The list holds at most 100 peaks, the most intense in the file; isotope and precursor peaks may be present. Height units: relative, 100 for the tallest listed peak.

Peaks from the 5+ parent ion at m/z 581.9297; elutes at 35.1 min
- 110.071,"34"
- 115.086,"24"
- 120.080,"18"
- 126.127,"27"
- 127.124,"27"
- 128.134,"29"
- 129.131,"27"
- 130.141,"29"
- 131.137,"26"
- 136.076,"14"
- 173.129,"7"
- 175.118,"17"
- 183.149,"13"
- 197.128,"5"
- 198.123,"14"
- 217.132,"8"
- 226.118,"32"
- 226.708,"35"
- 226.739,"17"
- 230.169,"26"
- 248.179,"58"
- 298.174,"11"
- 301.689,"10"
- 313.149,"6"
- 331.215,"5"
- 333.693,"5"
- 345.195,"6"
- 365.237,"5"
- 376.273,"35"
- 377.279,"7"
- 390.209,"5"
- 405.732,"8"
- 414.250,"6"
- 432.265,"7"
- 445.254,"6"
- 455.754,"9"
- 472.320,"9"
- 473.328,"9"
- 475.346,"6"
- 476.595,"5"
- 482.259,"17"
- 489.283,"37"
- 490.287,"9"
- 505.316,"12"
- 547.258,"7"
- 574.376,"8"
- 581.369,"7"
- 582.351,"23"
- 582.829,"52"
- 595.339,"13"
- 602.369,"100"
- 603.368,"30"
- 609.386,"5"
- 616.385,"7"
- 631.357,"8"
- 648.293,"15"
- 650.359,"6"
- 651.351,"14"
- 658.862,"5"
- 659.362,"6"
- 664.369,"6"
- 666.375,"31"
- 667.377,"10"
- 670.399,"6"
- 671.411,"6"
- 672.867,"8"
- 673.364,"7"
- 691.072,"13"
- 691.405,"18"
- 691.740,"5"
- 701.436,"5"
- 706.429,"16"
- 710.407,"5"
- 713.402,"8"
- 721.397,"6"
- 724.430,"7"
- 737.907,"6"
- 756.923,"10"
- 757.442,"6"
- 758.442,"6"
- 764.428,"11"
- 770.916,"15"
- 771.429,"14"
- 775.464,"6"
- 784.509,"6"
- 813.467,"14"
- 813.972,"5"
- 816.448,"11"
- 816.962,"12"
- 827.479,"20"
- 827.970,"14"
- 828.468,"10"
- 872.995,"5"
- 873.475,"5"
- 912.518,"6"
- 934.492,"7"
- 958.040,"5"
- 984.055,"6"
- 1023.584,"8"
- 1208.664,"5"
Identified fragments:
110.071	Imm-H
120.080	Imm-F
126.127	reporter ion
127.124	reporter ion
128.134	reporter ion
129.131	reporter ion
130.141	reporter ion
131.137	reporter ion
230.169	whole tag
298.174	b3^2
301.689	y3^2
313.149	internal-PTGG
333.693	b4^2
345.195	b1
376.273	y1
377.279	y1 13C
405.732	y5-NH3^2
414.250	y5^2
455.754	b6^2
482.259	b2
505.316	y2
595.339	b3
602.369	y3
603.368	y3 13C
631.357	internal-PSHPVI
666.375	b4
667.377	b4 13C
672.867	b10^2
673.364	b10^2 13C
713.402	y4-NH3
721.397	b11^2
724.430	y12-NH3^2
770.916	b12^2
771.429	b12^2 13C
827.479	y5
828.468	y5 13C
1023.584	b7
Proposed peptide: (+229.16)-N(+0.98)HLAPFLPSHPVIPTGGIPQPEK(+229.16)
Match confidence: near certain
Modified residues: a TMT 6/10/11-plex tag on the N-terminus, deamidation on N1 and a TMT 6/10/11-plex tag on K23
Elemental formula: C130[13C]8H215N31[15N]2O35
Calculated mass: 2904.6267 Da
Error: -5.0 ppm
Backbone bonds with an ion: 13 of 22
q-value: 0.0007
Neutral mass: 2904.612 Da

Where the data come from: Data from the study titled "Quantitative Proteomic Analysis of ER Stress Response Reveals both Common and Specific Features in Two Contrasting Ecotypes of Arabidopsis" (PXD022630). The origin of the sample is Arabidopsis thaliana. Sample conditions: material: whole seedlings. Peptides were generated by digestion with trypsin. Instrument: Q Exactive; fragmentation: HCD.